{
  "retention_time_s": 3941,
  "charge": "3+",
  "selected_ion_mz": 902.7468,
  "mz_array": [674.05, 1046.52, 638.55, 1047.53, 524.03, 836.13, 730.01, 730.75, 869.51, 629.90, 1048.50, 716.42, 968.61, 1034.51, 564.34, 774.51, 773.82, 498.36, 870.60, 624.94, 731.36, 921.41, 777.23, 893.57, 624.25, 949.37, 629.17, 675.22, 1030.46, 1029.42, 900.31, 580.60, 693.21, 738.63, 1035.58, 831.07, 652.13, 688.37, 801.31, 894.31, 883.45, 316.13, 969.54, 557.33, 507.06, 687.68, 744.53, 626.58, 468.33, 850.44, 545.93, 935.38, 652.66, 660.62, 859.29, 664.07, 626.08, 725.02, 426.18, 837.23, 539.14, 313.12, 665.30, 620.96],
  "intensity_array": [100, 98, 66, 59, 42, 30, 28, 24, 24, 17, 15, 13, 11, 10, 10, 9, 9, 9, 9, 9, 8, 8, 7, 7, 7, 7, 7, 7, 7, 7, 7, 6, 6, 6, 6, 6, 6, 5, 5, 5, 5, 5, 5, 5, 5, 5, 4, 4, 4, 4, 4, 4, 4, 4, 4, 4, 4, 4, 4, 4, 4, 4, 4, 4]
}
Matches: unidentified

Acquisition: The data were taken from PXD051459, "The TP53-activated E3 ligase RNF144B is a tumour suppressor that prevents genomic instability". Sample species: Mus musculus. The sample: material: oncogene-expressing (E1A, HRas G12V) mouse embryonic fibroblasts; genotype: Rnf144b knockdown (shRNA); medium: DMEM with 10% FBS. Digestion enzyme: trypsin. How were the spectra acquired? On Orbitrap Eclipse, using HCD. Expect fragment mass errors of up to 0.5 m/z.